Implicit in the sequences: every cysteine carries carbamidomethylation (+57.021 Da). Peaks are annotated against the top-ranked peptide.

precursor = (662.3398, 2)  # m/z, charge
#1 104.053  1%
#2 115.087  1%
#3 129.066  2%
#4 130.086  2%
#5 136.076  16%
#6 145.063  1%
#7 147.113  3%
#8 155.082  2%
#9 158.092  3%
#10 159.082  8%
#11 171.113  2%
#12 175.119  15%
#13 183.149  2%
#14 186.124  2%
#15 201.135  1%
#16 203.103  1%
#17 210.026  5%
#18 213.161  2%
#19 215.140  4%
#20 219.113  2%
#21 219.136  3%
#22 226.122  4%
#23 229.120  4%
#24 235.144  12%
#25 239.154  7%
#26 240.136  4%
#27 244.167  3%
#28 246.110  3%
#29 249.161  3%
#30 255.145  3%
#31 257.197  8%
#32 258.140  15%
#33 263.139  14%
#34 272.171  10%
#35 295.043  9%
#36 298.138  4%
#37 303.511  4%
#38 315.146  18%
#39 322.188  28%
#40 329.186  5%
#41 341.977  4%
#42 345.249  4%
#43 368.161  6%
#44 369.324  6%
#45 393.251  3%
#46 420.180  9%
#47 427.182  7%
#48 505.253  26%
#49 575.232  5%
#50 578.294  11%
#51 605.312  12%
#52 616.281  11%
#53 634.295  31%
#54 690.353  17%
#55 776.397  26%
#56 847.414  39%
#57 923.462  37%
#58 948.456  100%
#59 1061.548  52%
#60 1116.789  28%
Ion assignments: 175.119 [y1 +R], 505.253 [y4 +GIC], 634.295 [y5 +E], 847.414 [y7 +NV], 948.456 [y8 +T], 1061.548 [y9 +L], 263.139 [b2 +VY], 158.092 [y1-NH3], 616.281 [y5-H2O], 235.144 [a2], 171.113 [int. GI], 215.140 [int. LT], 229.120 [int. VE], 136.076 [imm Y]
Proposed sequence: VYLTNVEGICR
P(correct): 99%
Molecular formula: C57H94N16O18S
Share of listed intensity explained: 49%
Cleavages seen: 6 of 10
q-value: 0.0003
Observed mass: 1322.665 Da

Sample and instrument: The sample comes from Chlamydomonas reinhardtii. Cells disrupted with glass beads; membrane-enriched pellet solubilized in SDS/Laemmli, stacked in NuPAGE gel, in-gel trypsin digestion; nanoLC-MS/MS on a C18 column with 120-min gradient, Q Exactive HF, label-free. Conditions of this sample: material: cells, membrane-enriched pellet; treatment: UV-B; time: 16 h; medium: High Salt Medium. The digest was prepared with trypsin. Run on Q Exactive HF.